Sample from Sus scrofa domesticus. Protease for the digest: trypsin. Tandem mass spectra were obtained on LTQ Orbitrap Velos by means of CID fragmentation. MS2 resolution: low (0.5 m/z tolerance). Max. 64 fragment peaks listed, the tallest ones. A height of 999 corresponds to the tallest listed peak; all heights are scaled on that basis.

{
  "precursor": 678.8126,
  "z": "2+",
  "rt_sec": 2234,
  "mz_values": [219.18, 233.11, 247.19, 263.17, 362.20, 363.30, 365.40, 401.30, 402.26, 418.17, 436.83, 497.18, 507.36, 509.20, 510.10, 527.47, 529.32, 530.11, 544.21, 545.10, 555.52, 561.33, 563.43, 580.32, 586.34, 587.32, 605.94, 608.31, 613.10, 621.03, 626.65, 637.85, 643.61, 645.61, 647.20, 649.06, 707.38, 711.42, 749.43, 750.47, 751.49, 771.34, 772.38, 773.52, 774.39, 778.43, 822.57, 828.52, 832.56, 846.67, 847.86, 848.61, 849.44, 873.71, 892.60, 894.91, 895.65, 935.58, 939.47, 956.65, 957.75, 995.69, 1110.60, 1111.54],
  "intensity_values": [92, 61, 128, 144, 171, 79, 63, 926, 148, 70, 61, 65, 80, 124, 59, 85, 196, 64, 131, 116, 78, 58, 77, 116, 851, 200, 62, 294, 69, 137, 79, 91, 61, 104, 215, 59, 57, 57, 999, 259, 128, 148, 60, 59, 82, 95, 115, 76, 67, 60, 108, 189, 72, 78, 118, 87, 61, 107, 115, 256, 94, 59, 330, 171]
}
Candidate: FVDM(ox)VYGQPER
Confidence: 0.90
Modifications: oxidation on M4
Molecular formula: C60H89N15O19S
Mass error: -5.4 ppm
Observed mass: 1355.611 Da
Order not fixed by the main ion series: F1-V2, P9-R11
Assignments: 401.30 (y3 +PER) | 529.32 (y4 +Q) | 586.34 (y5 +G) | 749.43 (y6 +Y) | 848.61 (y7 +V) | 1110.60 (y9 +DM(ox)) | 247.19 (b2 +FV) | 362.20 (b3 +D) | 509.20 (b4 +M(ox)) | 608.31 (b5 +V) | 771.34 (b6 +Y) | 828.52 (b7 +G) | 939.47 (b8-NH3) | 219.18 (a2) | 580.32 (a5) | 402.26 (y3 M+1) | 587.32 (y5 M+1) | 750.47 (y6 M+1) | 772.38 (b6 M+1) | 849.44 (y7 M+1) | 1111.54 (y9 M+1)